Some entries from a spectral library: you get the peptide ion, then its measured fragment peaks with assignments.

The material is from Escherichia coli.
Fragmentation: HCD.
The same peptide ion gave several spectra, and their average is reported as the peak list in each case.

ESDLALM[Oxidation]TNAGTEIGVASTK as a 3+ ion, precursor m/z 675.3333
129.102 16 y1-H2O+
130.086 8 y1-NH3+
147.113 20 y1+
213.159 9
215.138 17 internal EI-CO
217.136 11
228.134 18 internal GVA
229.118 17 internal DL
243.133 15 internal EI
245.132 8
248.160 19 y2+
296.087 21
314.098 36 b3-H2O+
314.169 8
316.149 28 internal SDL
332.108 60 b3+
335.192 38 y3+
358.124 11
369.177 14
387.186 31 internal SDLA
399.185 24
403.145 12
406.228 70 y4+
417.197 17 a4+
427.181 37 b4-H2O+
445.191 28 b4+
471.210 14
480.209 9
488.234 20 a5+
498.214 62 b5-H2O+
516.225 73 b5+
554.246 11
562.320 79 y6+
584.292 16
601.318 16 a6+
611.304 30 b6-H2O+
629.314 45 b6+
647.267 10
681.341 11
742.348 10
760.354 16
804.444 18 y8+
843.394 9
905.495 17 y9+
944.496 9 y10-H2O+
962.515 72 y10+
987.462 10
995.971 11
1004.965 32
1005.531 100
1028.469 11
1033.551 41 y11+
1046.481 12
1147.594 54 y12+
1248.641 95 y13+
1361.662 8
1362.664 16
1379.682 74
1380.681 89
1475.741 8
1492.770 45
1493.768 57
1563.815 15
1564.797 27
Match probability: 0.99